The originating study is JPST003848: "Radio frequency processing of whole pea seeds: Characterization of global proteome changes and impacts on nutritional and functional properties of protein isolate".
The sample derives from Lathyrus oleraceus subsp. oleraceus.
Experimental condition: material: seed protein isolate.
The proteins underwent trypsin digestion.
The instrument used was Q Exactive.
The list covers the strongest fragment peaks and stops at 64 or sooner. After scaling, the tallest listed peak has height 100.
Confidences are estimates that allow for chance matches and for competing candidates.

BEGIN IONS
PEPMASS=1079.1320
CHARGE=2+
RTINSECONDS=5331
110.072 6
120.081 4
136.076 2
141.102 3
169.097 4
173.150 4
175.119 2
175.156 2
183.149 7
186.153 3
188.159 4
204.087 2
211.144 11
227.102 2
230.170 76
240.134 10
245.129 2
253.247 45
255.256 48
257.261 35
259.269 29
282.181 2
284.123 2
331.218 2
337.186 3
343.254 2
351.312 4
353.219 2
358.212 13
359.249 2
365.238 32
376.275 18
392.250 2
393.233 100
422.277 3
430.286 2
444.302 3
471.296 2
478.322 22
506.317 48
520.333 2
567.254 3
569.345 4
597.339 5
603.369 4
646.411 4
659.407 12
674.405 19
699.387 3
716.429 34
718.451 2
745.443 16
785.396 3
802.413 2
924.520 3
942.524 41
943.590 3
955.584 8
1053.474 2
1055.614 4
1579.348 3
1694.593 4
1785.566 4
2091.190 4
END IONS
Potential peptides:
- [+229.1629]-YIPAAPIFLPEGPWK[+229.1629]: near certain, 99%
Modifications: a TMT 6/10/11-plex tag on the N-terminus and a TMT 6/10/11-plex tag on K15; Formula: C102[13C]8H163N19[15N]2O23; Calculated monoisotopic mass: 2156.2440 Da; Precursor mass error: +2.5 ppm; Precursor neutral mass: 2156.249 Da; Residues whose order the peaks leave open: P6-I7, P10-E11, P13-W14
Explained peaks:
120.081	imm F
136.076	imm Y
141.102	int. PA-CO
169.097	int. PA
183.149	int. IP-CO
211.144	int. IP
227.102	int. PE
230.170	intact tag
240.134	int. PAA
282.181	int. IPA
284.123	int. PEG
337.186	int. PAAP
353.219	int. IPAA
358.212	int. PIF
359.249	y1-NH3+
365.238	a1+
376.275	y1+
393.233	b1+
471.296	int. PIFL
478.322	a2+
506.317	b2+
567.254	int. PEGPW
597.339	int. PAAPIF
603.369	b3+
646.411	a4+
659.407	y3+
674.405	b4+
716.429	y4+
745.443	b5+
924.520	y6-H2O+
942.524	y6+
955.584	b7+
1055.614	y7+